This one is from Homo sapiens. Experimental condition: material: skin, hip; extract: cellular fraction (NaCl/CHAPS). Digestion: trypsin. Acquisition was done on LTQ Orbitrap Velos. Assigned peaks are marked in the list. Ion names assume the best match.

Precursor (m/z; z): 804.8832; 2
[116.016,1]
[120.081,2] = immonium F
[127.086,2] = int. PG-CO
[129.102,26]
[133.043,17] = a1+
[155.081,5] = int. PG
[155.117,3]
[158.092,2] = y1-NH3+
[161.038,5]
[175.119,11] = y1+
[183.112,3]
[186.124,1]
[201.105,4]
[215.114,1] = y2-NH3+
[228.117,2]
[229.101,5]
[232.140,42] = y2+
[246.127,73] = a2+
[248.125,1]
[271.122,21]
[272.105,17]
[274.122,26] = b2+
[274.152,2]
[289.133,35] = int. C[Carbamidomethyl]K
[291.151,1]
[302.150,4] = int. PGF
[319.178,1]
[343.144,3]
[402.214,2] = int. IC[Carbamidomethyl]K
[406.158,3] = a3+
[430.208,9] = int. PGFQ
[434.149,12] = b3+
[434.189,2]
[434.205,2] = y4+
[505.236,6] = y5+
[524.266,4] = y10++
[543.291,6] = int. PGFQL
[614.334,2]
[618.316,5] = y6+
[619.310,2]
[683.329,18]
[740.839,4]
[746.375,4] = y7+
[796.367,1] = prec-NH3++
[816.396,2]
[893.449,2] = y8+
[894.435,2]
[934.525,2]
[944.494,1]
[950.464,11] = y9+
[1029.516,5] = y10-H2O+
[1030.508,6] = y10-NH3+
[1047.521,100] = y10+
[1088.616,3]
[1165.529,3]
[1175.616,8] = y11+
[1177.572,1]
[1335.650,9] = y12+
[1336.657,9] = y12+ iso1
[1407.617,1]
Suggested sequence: C[Carbamidomethyl]IC[Carbamidomethyl]KPGFQLASDGR - 99%
Chemical formula: C67H109N21O21S2 | Calculated mass: 1607.7548 Da | Matched intensity: 75% | Backbone bonds with an ion: 11 of 13 | Organism: Homo sapiens